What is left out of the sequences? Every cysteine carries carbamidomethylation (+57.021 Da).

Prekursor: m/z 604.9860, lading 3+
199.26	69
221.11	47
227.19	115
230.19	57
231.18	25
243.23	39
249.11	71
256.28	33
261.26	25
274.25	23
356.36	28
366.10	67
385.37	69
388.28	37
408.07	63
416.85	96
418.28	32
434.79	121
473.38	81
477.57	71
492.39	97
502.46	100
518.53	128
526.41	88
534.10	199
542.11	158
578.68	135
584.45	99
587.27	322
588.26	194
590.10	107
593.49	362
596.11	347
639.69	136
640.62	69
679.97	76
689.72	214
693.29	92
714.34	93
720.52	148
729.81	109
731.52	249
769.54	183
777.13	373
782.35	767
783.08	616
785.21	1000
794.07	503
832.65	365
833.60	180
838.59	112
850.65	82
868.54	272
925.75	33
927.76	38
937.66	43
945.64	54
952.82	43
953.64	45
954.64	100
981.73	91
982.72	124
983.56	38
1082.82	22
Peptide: IIEGLNEVLTNDNNVR
Probability correct: 0.99
Chemical formula: C76H129N23O28 | Theoretical neutral mass: 1811.9377 Da | Error: -0.9 ppm | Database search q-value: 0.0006 | Source protein: Probable endonuclease 4 (nfo, A6QHA0) | Residues: 125-140 | Taxon: Staphylococcus aureus | Measured neutral mass: 1811.936 Da | Order not fixed by the main ion series: G4-L5, N11-D12, V15-R16
Assigned peaks:
199.26	69 [a2]
221.11	47 [unknown]
227.19	115 [b2]
230.19	57 [unknown]
231.18	25 [unknown]
243.23	39 [unknown]
249.11	71 [unknown]
256.28	33 [y2-H2O]
261.26	25 [unknown]
274.25	23 [y2]
356.36	28 [b3]
366.10	67 [unknown]
385.37	69 [unknown]
388.28	37 [y3]
408.07	63 [unknown]
416.85	96 [y7^2]
418.28	32 [unknown]
434.79	121 [b8^2]
473.38	81 [y8^2]
477.57	71 [unknown]
492.39	97 [unknown]
502.46	100 [y4]
518.53	128 [unknown]
526.41	88 [b5]
534.10	199 [unknown]
542.11	158 [b10^2]
578.68	135 [unknown]
584.45	99 [unknown]
587.27	322 [y10^2]
588.26	194 [unknown]
590.10	107 [b11-H2O^2]
593.49	362 [unknown]
596.11	347 [unknown]
639.69	136 [unknown]
640.62	69 [unknown]
679.97	76 [unknown]
689.72	214 [unknown]
693.29	92 [unknown]
714.34	93 [y6-NH3]
720.52	148 [y13-H2O^2]
729.81	109 [y13^2]
731.52	249 [y6]
769.54	183 [b7]
777.13	373 [unknown]
782.35	767 [unknown]
783.08	616 [unknown]
785.21	1000 [y14-H2O^2]
794.07	503 [y14^2]
832.65	365 [y7]
833.60	180 [y7 iso1]
838.59	112 [unknown]
850.65	82 [y15^2 or b8-H2O]
868.54	272 [b8]
925.75	33 [unknown]
927.76	38 [unknown]
937.66	43 [unknown]
945.64	54 [y8]
952.82	43 [unknown]
953.64	45 [unknown]
954.64	100 [unknown]
981.73	91 [b9]
982.72	124 [unknown]
983.56	38 [unknown]
1082.82	22 [b10]

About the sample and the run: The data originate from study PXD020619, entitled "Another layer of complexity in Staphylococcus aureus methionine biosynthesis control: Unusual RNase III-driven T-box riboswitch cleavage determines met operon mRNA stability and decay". The sample is from Staphylococcus aureus subsp. aureus str. Newman. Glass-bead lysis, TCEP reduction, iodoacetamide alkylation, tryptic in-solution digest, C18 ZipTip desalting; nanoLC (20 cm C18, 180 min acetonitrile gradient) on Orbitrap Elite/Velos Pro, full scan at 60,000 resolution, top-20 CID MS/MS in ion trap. Conditions of this sample: strain: Newman; material: cells; medium: chemically defined medium without methionine; treatment: methionine addition after methionine deprivation; dose: 10 mM methionine. The enzyme used for digestion was trypsin. Low-resolution MS/MS; allow 0.5 m/z on fragment masses.